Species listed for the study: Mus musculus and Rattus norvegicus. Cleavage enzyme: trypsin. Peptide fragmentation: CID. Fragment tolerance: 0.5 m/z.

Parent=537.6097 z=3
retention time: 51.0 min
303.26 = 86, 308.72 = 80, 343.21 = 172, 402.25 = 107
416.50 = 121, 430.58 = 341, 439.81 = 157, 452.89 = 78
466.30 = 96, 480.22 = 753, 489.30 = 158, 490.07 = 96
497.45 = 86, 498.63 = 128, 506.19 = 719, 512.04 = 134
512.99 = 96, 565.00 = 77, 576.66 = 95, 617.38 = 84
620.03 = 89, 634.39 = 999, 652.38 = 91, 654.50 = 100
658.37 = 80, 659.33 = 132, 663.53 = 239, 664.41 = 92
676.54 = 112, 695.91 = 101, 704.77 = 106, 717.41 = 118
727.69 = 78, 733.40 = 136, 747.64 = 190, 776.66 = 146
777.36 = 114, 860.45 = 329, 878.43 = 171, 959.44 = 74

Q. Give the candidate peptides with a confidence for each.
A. SPSASAYLTVQYPAR
Chance of being right: 0.99
Runners-up: n/a

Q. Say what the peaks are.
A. 506.19 y4, 634.39 y5, 733.40 y6, 777.36 b8, 878.43 b9, 439.81 b9(2+), 308.72 y5-H2O(2+), 860.45 b9-H2O, 430.58 b9-H2O(2+), 959.44 b10-H2O, 480.22 b10-H2O(2+), 402.25 a5, 343.21 y3 or b4, 489.30 b10(2+) or y4-NH3

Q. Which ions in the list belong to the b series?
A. b8 and b9.